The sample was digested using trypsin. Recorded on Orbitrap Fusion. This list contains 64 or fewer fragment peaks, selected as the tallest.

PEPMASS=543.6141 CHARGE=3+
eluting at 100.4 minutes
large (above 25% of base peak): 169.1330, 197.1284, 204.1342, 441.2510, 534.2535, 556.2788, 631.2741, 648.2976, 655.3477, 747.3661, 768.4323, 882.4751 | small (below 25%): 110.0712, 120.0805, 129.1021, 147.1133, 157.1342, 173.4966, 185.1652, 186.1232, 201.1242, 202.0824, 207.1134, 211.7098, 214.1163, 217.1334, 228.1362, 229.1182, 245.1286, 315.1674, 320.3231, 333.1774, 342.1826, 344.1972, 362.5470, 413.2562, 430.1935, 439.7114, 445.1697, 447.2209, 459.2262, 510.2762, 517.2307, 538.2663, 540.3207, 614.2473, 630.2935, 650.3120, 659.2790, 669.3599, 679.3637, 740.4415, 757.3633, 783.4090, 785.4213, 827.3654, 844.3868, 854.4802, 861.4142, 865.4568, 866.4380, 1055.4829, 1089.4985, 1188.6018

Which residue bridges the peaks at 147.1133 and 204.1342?
That is a gap of 57.0209, so it matches glycine (G) (residue mass 57.0215).

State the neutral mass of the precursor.
In daltons, 1627.820, from (m/z − 1.00728) × 3.

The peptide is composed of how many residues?
The peptide has 15 residues.

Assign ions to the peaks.
147.1133	y1
204.1342	y2
333.1774	y3
447.2209	y4
534.2535	y5
648.2976	y6
747.3661	y7
861.4142	y8
197.1284	b2
441.2510	b4
540.3207	b5
655.3477	b6
768.4323	b7
882.4751	b8
129.1021	y1-H2O
186.1232	y2-H2O
315.1674	y3-H2O
430.1935	y4-NH3
517.2307	y5-NH3
631.2741	y6-NH3
844.3868	y8-NH3
169.1330	a2
413.2562	a4
740.4415	a7
854.4802	a8
201.1242	int(DL-CO)
202.0824	int(NS)
217.1334	int(PF-CO)
228.1362	int(LN)
229.1182	int(DL)
245.1286	int(PF)
342.1826	int(PPF)
344.1972	int(PFV)
445.1697	int(NSNE)
459.2262	int(PFVD)
556.2788	int(PPFVD)
669.3599	int(PPFVDL)
120.0805	imm F

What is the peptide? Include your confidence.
{"VPPFVDLNVNSNEGK": "98%"}